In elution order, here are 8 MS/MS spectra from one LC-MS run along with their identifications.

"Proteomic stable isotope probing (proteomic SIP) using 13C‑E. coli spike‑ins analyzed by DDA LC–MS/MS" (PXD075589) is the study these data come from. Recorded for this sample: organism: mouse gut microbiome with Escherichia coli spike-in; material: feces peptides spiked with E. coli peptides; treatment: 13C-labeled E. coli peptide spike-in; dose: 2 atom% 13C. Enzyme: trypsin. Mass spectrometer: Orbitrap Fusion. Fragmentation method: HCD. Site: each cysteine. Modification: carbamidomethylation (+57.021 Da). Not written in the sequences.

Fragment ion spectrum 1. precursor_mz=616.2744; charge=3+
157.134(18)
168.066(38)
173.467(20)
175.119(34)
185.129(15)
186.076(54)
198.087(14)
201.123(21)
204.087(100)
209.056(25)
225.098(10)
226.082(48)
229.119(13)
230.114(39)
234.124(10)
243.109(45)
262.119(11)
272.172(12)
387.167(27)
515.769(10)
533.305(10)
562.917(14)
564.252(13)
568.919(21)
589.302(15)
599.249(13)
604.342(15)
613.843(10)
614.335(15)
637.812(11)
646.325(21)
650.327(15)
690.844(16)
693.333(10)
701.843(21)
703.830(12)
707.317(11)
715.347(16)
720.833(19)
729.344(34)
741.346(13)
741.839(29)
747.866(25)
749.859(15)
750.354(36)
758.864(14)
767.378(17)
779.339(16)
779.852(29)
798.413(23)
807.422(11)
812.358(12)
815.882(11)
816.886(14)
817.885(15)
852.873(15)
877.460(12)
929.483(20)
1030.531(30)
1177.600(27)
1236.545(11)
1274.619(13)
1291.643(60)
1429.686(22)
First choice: AAFGSHADSDHTYNTPR
How sure: 90%
Chemical formula: C78H111N25O28 | Monoisotopic mass: 1845.8030 Da | Intensity explained: 10% | Bonds covered: 6 of 16
Assigned peaks: 175.12 y1, 272.17 y2, 568.92 y15^3, 599.25 b12^2, 650.33 y5, 707.32 y12^2, 779.34 y14^2, 852.87 y15^2

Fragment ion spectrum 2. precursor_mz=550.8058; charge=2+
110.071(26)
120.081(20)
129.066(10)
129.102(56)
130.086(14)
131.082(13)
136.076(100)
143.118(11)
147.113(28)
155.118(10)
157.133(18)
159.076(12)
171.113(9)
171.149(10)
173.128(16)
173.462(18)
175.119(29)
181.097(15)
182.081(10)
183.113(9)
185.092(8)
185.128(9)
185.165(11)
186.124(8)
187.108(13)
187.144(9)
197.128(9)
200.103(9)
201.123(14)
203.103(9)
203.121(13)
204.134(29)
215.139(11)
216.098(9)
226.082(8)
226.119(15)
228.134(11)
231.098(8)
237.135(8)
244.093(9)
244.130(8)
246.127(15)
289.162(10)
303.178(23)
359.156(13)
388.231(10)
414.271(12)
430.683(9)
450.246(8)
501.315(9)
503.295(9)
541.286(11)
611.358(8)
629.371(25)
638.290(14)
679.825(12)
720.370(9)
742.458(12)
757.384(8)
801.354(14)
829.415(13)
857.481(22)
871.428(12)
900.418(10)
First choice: DKDIQIVGGR
How sure: 99%
Chemical formula: C46H81N15O16 | Monoisotopic mass: 1099.5986 Da | Intensity explained: 16% | Bonds covered: 7 of 9
Assigned peaks: 175.12 y1, 226.12 b2-H2O, 244.13 b2, 289.16 y3, 359.16 b3, 388.23 y4, 501.32 y5, 629.37 y6, 742.46 y7, 857.48 y8

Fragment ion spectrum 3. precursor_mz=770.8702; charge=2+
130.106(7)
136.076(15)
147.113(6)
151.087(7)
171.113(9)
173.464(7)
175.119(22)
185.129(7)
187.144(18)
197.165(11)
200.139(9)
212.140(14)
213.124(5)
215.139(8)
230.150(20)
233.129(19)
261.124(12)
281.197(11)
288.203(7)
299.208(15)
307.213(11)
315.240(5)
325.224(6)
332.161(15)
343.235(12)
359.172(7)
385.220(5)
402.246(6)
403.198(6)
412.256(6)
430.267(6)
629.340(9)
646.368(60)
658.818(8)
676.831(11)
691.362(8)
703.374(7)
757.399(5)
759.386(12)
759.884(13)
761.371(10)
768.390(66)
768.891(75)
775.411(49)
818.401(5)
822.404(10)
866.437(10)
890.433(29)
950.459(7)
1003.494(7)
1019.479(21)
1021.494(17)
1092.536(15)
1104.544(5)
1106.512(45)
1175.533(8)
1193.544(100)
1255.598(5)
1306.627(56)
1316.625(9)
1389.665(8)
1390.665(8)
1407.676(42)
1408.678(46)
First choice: STPYAAQMAAETATK
How sure: 90%
Chemical formula: C65H105N17O24S | Monoisotopic mass: 1539.7239 Da | Intensity explained: 11% | Bonds covered: 8 of 14
Assigned peaks: 136.08 immonium Y, 147.11 y1, 230.15 y2-H2O, 676.83 y13^2, 691.36 y7, 822.40 y8, 950.46 y9, 1003.49 y10-H2O, 1021.49 y10, 1092.54 y11, 1255.60 y12

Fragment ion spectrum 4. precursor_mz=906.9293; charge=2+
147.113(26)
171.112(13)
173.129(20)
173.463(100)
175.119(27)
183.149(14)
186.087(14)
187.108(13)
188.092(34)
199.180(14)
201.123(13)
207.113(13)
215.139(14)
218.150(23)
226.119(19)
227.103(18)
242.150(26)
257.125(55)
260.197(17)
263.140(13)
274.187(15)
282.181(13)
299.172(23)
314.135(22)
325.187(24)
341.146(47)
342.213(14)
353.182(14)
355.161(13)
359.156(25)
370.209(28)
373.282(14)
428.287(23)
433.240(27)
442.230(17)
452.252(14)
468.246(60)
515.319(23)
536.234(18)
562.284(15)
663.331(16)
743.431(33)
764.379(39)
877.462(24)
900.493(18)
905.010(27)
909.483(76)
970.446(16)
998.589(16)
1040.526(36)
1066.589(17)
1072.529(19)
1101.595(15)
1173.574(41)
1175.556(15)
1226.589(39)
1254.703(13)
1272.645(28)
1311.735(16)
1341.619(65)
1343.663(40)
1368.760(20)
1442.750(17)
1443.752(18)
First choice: GDVSIDGEYLTTEGTQK
How sure: 99%
Chemical formula: C76H121N19O32 | Monoisotopic mass: 1811.8425 Da | Intensity explained: 22% | Bonds covered: 10 of 16
Assigned peaks: 147.11 y1, 341.15 b4-H2O, 359.16 b4, 433.24 y4, 562.28 y5, 663.33 y6, 764.38 y7, 877.46 y8, 1040.53 y9, 1226.59 y11, 1341.62 y12

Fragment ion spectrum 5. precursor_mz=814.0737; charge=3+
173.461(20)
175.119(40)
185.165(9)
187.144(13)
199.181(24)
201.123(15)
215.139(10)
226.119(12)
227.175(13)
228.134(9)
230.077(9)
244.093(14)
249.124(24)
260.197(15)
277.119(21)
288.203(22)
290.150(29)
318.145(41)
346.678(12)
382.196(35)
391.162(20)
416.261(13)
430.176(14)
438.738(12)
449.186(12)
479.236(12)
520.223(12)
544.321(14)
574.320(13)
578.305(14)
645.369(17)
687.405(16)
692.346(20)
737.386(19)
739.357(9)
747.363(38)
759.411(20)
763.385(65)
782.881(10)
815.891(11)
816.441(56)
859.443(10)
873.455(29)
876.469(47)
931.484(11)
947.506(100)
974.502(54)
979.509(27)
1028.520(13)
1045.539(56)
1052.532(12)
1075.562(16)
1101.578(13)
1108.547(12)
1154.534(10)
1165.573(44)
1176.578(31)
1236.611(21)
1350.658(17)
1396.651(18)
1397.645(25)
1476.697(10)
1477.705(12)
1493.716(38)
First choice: HNINVNAIAPGYMATNNTQQLR
How sure: 99%
Chemical formula: C103H166N34O33S | Monoisotopic mass: 2439.2077 Da | Intensity explained: 59% | Bonds covered: 17 of 21
Assigned peaks: 175.12 y1, 226.12 int APG, 228.13 int NI, 288.20 y2, 318.15 int PGY, 346.68 b6^2, 382.20 b7^2, 416.26 y3, 438.74 b8^2, 449.19 int PGYM, 479.24 b4, 520.22 int PGYMA, 544.32 y4, 578.31 b5, 645.37 y5, 692.35 b6, 747.36 y13^2, 759.41 y6, 763.39 b7, 782.88 y14^2, 859.44 b8-NH3, 873.46 y7, 876.47 b8, 947.51 b9, 974.50 y8, 1028.52 y9-NH3, 1045.54 y9, 1101.58 b11, 1176.58 y10, 1476.70 y13-NH3, 1477.71 y13-NH3 13C, 1493.72 y13

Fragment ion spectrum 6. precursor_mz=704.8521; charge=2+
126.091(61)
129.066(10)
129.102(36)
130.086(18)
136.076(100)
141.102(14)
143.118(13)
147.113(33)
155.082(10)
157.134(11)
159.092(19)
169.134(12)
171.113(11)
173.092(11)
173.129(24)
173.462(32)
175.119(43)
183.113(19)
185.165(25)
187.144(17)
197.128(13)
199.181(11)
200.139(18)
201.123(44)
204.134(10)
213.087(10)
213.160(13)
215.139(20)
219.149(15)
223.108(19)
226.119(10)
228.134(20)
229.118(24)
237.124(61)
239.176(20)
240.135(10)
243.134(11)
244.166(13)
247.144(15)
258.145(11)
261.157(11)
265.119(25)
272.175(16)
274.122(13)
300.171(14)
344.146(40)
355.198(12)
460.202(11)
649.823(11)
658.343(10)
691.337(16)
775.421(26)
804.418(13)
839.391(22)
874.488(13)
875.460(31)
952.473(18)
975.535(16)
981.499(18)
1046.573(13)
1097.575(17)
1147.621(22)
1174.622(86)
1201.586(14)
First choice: IDDIISQYAENK
How sure: 99%
Chemical formula: C61H97N15O23 | Monoisotopic mass: 1407.6882 Da | Intensity explained: 25% | Bonds covered: 6 of 11
Assigned peaks: 129.10 y1-H2O, 130.09 y1-NH3, 136.08 immonium Y, 147.11 y1, 201.12 a2, 229.12 b2, 261.16 y2, 344.15 b3, 839.39 y7, 952.47 y8

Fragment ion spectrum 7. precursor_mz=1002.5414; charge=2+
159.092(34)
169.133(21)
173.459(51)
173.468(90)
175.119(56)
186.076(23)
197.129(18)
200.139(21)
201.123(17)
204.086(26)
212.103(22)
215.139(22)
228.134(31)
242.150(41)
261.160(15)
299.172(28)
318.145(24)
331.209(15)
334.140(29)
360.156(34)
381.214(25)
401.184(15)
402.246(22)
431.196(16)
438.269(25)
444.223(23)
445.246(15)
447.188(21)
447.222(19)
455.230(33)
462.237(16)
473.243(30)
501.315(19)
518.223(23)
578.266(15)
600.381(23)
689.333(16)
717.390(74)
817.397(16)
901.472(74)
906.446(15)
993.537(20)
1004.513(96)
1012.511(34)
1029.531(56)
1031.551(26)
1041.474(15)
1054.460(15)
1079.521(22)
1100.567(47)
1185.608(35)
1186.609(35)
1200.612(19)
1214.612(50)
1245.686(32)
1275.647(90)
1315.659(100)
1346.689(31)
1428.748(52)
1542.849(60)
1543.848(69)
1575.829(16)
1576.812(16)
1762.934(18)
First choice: QLGYPSLTITNVPGSTLSR
How sure: 90%
Chemical formula: C88H146N24O29 | Monoisotopic mass: 2003.0688 Da | Intensity explained: 23% | Bonds covered: 7 of 18
Assigned peaks: 175.12 y1, 242.15 b2, 299.17 b3, 318.15 int GYP, 444.22 b4-H2O, 462.24 b4, 717.39 y7, 993.54 p-H2O^2, 1031.55 y10, 1245.69 y12, 1542.85 y15, 1543.85 y15 13C, 1762.93 y17

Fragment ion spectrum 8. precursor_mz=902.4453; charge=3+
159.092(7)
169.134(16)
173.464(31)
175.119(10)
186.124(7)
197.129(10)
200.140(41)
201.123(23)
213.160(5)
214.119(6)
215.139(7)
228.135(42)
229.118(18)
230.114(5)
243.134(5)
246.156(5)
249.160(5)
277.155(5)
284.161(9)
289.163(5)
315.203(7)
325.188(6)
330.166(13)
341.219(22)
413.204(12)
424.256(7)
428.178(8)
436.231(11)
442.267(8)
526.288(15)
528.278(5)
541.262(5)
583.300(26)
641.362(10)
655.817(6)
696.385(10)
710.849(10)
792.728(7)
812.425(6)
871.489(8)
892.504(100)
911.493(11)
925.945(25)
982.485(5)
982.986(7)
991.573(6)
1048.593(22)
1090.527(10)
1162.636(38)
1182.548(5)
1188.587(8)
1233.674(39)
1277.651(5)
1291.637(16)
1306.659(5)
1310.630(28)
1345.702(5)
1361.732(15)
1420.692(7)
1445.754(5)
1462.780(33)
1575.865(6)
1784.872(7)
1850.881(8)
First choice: DLTPVSEIPSDQLPLNQHWSWDK
How sure: 90%
Chemical formula: C122H181N31O39 | Monoisotopic mass: 2704.3133 Da | Intensity explained: 21% | Bonds covered: 6 of 22
Assigned peaks: 159.09 immonium W, 201.12 a2, 229.12 b2, 330.17 b3, 526.29 b5, 655.82 y10^2, 792.73 y20^3, 925.95 y15^2, 982.49 y16^2, 982.99 y16^2 13C, 1090.53 y18^2, 1188.59 y20^2, 1310.63 y10, 1850.88 y15